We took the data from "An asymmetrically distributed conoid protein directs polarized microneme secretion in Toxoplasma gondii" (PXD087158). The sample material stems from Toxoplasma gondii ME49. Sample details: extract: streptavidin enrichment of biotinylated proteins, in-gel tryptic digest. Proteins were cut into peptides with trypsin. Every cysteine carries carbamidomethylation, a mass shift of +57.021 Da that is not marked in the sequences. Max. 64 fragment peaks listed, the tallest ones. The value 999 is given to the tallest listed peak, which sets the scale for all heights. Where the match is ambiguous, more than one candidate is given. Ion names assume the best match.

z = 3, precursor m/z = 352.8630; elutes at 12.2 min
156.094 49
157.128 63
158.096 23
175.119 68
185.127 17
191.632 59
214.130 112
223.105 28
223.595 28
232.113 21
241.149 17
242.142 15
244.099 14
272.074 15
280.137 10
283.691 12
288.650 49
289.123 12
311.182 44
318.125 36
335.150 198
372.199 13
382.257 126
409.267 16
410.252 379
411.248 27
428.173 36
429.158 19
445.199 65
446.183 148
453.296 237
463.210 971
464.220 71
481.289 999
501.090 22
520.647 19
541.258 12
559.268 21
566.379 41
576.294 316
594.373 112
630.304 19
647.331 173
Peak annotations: y1+ (175.119), y2+ (335.150), y3+ (463.210), y4+ (576.294), y4++ (288.650), y5+ (647.331), b2+ (214.130), b3+ (311.182), b3++ (156.094), b4+ (410.252), b5+ (481.289), b5++ (241.149), b6+ (594.373), y2-NH3+ (318.125), y3-H2O+ (445.199), y3-NH3+ (446.183), y3-NH3++ (223.595), y4-NH3+ (559.268), y4-NH3++ (280.137), y5-NH3+ (630.304), a4+ (382.257), a5+ (453.296), a6+ (566.379), int AI (185.127)
Candidate: RGPVAIQCR
Posterior probability: 99%
Competing matches: n/a
PTMs: only the fixed ones; Monoisotopic mass: 1055.5658 Da; Error: +1.3 ppm; Share of listed intensity explained: 90%; Backbone bonds with an ion: 7 of 8; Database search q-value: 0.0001; From protein: pyruvate carboxylase (TGME49_284190, S8F846); Position in protein: 552-560; Neutral mass: 1055.567 Da; Residues whose order the peaks leave open: R1-G2